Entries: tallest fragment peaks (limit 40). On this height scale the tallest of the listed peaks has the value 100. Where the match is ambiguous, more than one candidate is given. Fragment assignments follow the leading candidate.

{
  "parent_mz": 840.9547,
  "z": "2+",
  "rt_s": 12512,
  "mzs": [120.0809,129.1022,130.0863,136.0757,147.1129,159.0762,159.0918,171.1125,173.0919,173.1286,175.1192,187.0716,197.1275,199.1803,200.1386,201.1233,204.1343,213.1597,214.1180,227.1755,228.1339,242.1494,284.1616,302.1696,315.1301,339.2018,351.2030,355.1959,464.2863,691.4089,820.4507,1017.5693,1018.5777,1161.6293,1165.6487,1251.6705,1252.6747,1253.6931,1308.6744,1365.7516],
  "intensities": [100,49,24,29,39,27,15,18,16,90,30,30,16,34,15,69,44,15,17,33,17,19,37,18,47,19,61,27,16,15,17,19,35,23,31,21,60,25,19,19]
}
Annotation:
120.0809  imm(F)
129.1022  y1-H2O
130.0863  y1-NH3
147.1129  y1
173.0919  int. TA
173.1286  a2
199.1803  int. LI-CO
200.1386  int. NL-CO
201.1233  b2
204.1343  y2
227.1755  int. LI
228.1339  int. NL
284.1616  b3-H2O
302.1696  b3
351.2030  y3
355.1959  b4-H2O
464.2863  y4
691.4089  y6
820.4507  y7
1161.6293  y10
Putative peptide: SLTAFNNLENLIFGK
ID confidence: 0.99
Modifications: none
Formula: C77H121N19O23
Error: +3.9 ppm
Matched intensity: 59%
Source protein: Dolichyl-diphosphooligosaccharide--protein glycosyltransferase subunit KCP2 (KRTCAP2, A0A674GXK7)
Organism: Taeniopygia guttata
Precursor neutral mass: 1679.895 Da

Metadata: Organism: Taeniopygia guttata. Recorded for this sample: run type: fraction series; extract: RIPA buffer protein extract, SDS-PAGE in-gel tryptic digest. Proteins were digested with trypsin. The spectra come from Q Exactive, and fragmentation was by HCD.